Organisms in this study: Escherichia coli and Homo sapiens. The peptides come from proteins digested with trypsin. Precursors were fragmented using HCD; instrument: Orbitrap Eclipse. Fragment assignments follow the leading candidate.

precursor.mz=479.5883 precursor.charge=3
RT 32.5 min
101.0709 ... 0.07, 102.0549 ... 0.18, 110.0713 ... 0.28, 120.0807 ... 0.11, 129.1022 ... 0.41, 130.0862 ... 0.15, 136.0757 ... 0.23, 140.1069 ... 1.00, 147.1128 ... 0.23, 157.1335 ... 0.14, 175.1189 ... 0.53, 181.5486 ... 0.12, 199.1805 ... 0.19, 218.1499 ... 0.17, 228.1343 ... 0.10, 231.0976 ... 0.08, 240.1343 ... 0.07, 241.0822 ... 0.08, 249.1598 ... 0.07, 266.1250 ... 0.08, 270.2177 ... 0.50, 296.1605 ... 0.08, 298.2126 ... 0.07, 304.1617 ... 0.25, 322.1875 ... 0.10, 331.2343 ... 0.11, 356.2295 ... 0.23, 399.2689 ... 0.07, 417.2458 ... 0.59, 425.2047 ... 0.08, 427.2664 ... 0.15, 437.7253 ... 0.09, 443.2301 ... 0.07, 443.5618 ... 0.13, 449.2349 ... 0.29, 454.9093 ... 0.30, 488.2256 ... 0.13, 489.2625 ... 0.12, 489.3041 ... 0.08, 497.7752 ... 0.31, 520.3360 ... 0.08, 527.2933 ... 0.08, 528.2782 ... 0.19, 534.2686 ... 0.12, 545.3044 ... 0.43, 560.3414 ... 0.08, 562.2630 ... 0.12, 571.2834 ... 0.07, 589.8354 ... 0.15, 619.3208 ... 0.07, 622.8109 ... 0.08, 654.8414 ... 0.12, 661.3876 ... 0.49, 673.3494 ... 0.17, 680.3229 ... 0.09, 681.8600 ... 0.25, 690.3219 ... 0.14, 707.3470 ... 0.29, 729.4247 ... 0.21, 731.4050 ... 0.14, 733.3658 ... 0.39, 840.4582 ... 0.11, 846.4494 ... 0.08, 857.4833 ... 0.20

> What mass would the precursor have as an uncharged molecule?
1435.743 Da, found by subtracting 1.00728 from the m/z and multiplying the difference by 3.

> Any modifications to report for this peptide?
Yes, it has propionylation on K3 and propionylation on K6.

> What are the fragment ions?
175.1189 (y1), 304.1617 (y2), 417.2458 (y3), 545.3044 (y4), 729.4247 (y5), 857.4833 (y6), 497.7752 (y7^2+), 589.8354 (y8^2+), 527.2933 (y4-H2O), 528.2782 (y4-NH3), 840.4582 (y6-NH3), 489.2625 (y7-NH3^2+), 241.0822 (b2-H2O), 425.2047 (b3-H2O), 562.2630 (b4-H2O), 690.3219 (b5-H2O), 437.7253 (b6-H2O^2+), 622.8109 (b9-H2O^2+), 102.0549 (a1), 231.0976 (a2), 101.0709 (immonium Q), 110.0713 (immonium H)

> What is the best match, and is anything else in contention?
- EEK[+56.0262]HQK[+56.0262]QLER: high

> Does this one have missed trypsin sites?
Missed sites: 0.

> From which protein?
Ezrin (EZR, P15311, Homo sapiens), residues 311 to 320; number of other genes with the same peptide: 1.

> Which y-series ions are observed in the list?
y1, y2, y3, y4, y5, y6, y7 and y8.

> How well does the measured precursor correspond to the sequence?
theoretical_mz=479.5879; error=+0.8 ppm.